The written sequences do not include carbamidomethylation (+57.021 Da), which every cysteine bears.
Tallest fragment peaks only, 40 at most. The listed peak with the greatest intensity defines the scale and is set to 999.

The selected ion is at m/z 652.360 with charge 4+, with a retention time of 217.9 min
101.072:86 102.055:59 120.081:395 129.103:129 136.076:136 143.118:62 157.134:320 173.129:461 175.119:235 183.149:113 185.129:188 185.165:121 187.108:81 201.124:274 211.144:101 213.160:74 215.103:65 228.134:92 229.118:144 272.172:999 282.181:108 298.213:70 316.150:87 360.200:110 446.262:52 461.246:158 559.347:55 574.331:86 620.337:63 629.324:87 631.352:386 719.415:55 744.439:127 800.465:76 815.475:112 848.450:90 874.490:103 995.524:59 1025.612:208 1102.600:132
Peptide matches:
  SKGIAYVEFVDVSSVPLAIGLTGQR: 0.99
Mods: none | Elemental formula: C118H192N30O36 | Calculated mass: 2605.4116 Da | Matched intensity: 40% | Bond coverage: 12 of 24 | From protein: RNA-binding protein 39 (RBM39, Q14498) | Measured neutral mass: 2605.411 Da | Order not shown by the fragments: S1-Y6, V10-V15, P16-L17, G23-Q24
Fragment assignments:
| m/z | ion |
|---|---|
| 101.072 | imm Q |
| 102.055 | imm E |
| 120.081 | imm F |
| 136.076 | imm Y |
| 175.119 | y_1 |
| 282.181 | internal PLA |
| 298.213 | internal LAI |
| 360.200 | y_3 |
| 461.246 | y_4 |
| 574.331 | y_5 |
| 620.337 | b_6 |
| 631.352 | y_6 |
| 719.415 | b_7 |
| 744.439 | y_7 |
| 815.475 | y_8 |
| 848.450 | b_8 |
| 995.524 | b_9 |
| 1025.612 | y_10 |

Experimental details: Origin (species): Homo sapiens. Experimental condition: material: peripheral blood mononuclear cells; treatment: untreated control; extract: nuclear proteins; method: Q Exactive LC-MS/MS. Protein cleavage by trypsin. Fragmentation technique: HCD.